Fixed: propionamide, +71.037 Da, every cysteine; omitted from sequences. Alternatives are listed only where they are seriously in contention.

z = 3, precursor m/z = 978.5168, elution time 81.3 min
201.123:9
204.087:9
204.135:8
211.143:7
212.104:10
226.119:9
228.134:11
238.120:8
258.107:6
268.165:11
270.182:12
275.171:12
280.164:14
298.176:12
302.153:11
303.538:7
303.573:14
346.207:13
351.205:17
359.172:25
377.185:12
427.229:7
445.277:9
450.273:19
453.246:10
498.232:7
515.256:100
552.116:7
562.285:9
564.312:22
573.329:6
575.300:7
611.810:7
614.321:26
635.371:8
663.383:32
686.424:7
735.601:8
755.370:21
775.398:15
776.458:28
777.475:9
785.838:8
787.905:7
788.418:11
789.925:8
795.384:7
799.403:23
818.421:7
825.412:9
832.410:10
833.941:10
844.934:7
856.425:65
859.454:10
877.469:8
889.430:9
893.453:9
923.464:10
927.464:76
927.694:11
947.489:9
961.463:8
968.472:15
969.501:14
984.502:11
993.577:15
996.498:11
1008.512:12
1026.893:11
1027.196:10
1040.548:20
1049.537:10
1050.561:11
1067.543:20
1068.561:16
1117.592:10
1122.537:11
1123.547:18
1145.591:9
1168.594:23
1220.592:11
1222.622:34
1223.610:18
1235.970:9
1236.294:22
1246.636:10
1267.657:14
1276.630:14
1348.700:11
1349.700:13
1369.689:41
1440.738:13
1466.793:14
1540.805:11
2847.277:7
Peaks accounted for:
280.16: int. PTV-H2O
298.18: int. PTV
453.25: int. QVPQ
498.23: y4-NH3
515.26: y4
562.29: b10 2+
611.81: b11 2+
614.32: y5
775.40: b14-H2O 2+
799.40: y7
833.94: b15 2+
856.43: y8
859.45: b8-H2O
877.47: b8
927.46: y9
947.49: b17 2+
1008.51: b9
1040.55: y10
1123.55: b10
1168.59: y11
1222.62: b11
1267.66: y12
1349.70: y13-NH3
1369.69: b12
Putative peptide: VIHEPTSLMDVFPTVVQLAGGQVPQDR
Est. probability: 0.99
Modifications: none
Calculated monoisotopic mass: 2932.5117 Da
Explained intensity: 41%
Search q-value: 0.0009
Protein match: Sulfatase N-terminal domain-containing protein (LOC516494, A0ABI0NMJ8)
Protein positions: 407-433
Residues whose order the peaks leave open: V1-L8, P13-V15, G21-Q22, P24-R27

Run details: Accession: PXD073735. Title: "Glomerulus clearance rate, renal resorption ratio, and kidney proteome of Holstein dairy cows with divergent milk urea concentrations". Origin (species): Bos taurus. Sample details: strain: German Holstein; material: kidney cortex and medulla; medium: total mixed ration, 15% crude protein. Proteins were digested with trypsin. The spectra were recorded on Q Exactive HF.